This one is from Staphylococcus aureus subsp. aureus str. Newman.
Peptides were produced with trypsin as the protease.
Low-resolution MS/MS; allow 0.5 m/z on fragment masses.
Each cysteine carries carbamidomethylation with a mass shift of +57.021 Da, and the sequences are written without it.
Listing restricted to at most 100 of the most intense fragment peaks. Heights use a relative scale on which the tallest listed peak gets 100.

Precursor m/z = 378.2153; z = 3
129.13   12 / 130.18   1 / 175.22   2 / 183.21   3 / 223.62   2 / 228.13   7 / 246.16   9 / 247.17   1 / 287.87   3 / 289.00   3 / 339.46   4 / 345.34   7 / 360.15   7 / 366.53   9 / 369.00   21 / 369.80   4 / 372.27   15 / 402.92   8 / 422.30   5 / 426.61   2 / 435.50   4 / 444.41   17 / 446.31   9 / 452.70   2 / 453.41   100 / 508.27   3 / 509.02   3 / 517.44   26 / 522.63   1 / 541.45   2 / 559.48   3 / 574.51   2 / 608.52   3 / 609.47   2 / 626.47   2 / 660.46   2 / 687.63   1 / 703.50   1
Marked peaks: y8 2+ 453.41, y9 2+ 517.44, b8 2+ or y8-H2O 2+ 444.41, precursor-H2O 3+ 372.27, y2 246.16, y4 446.31, y7 2+ 402.92, y9 3+ 345.34, y9-H2O 2+ 508.27, y5 2+ 287.87, b5 559.48
Peptide candidates:
1. VKTTEKAEAR | 0.99
Modifications: none
Monoisotopic mass: 1131.6248 Da
Mass error: -0.6 ppm
Explained intensity: 65%
Bond coverage: 6 of 9
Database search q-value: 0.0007
Taxon: Staphylococcus aureus
Neutral mass: 1131.624 Da
Residues the ladder does not order: T4-E5, A7-E8, A9-R10